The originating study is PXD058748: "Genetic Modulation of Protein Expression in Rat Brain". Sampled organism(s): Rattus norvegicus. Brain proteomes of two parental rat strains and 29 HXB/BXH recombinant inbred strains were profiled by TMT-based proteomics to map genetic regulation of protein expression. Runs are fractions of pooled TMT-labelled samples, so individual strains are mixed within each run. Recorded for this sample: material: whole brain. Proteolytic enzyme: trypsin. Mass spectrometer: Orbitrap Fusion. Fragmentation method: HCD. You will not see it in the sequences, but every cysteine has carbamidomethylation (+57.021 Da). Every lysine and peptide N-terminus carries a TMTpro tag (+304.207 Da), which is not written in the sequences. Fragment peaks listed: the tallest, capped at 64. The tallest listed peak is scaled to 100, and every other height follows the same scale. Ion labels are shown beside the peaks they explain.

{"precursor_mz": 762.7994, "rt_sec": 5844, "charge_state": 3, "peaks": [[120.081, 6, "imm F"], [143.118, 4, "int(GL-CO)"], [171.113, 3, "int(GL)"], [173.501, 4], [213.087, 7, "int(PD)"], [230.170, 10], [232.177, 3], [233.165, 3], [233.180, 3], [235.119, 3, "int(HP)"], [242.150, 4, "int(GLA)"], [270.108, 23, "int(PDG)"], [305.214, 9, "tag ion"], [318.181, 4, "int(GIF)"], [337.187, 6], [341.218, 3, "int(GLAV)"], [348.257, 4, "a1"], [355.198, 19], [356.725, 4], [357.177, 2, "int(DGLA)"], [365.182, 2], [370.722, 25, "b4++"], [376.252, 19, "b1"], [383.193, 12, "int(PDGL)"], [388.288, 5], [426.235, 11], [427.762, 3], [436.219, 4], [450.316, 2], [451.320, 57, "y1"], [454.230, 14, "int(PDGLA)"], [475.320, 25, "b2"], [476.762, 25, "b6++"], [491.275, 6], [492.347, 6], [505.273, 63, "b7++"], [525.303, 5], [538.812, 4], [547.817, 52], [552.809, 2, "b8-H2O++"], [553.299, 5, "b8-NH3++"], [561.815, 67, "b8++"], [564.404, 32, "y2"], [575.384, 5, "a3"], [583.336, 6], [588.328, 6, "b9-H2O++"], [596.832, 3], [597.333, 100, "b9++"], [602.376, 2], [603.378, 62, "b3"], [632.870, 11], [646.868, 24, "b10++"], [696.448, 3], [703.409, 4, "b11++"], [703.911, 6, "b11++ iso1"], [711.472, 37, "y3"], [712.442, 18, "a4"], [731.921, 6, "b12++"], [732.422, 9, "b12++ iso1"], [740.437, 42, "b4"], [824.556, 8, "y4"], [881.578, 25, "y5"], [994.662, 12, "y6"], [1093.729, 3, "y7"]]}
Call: AVQHPDGLAVLGIFLK
How sure: 99%
Chemical formula: C95[13C]14H178N22[15N]4O26 | Calculated mass: 2285.3757 Da | Mass error: +0.3 ppm | Matched intensity: 82% | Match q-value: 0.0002 | Protein match: Carbonic anhydrase 2 (Ca2, P27139) | Organism: Rattus norvegicus | Order not shown by the fragments: P5-D6